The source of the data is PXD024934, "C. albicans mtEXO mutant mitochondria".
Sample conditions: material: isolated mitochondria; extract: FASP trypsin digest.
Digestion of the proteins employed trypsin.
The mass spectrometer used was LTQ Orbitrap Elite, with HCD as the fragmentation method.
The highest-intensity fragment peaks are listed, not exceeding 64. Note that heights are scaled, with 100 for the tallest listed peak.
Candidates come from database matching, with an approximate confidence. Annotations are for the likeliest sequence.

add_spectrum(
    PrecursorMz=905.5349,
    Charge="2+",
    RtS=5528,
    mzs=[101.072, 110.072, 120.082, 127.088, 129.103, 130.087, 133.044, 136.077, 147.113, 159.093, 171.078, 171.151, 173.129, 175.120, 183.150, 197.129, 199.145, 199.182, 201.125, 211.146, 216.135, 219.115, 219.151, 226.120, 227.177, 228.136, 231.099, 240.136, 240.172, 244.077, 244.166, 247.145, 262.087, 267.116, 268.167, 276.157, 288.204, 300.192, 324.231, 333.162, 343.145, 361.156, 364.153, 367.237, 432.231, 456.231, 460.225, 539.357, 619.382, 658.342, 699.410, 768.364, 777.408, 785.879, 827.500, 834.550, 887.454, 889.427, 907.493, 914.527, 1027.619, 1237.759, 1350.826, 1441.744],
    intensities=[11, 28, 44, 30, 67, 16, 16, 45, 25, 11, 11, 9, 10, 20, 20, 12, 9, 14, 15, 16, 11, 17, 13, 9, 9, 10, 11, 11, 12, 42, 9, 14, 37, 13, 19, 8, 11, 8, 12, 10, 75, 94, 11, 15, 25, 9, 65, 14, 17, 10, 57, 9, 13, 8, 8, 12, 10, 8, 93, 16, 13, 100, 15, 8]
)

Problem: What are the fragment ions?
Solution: {"147.113": "y1 +K", "276.157": "y2 +E", "699.410": "y6", "827.500": "y7 +K", "914.527": "y8 +S", "1027.619": "y9 +I", "1237.759": "y11 +PI", "619.382": "y11^2+", "262.087": "b2 +C[Carbamidomethyl]T", "361.156": "b3 +V", "460.225": "b4 +V", "129.103": "y1-H2O", "130.087": "y1-NH3", "244.077": "b2-H2O", "343.145": "b3-H2O", "133.044": "a1", "333.162": "a3", "432.231": "a4", "171.151": "int VV-CO", "173.129": "int TV-CO", "183.150": "int LP-CO", "197.129": "int PV", "199.145": "int VV", "199.182": "int II-CO", "201.125": "int TV", "211.146": "int LP", "216.135": "int SK", "227.177": "int II", "228.136": "int VQ", "300.192": "int TVV", "324.231": "int LPI", "539.357": "int PIISK", "101.072": "Imm-Q"}

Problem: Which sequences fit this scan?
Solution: C[Carbamidomethyl]TVVLPIISKPVVQEK - almost certain, 99%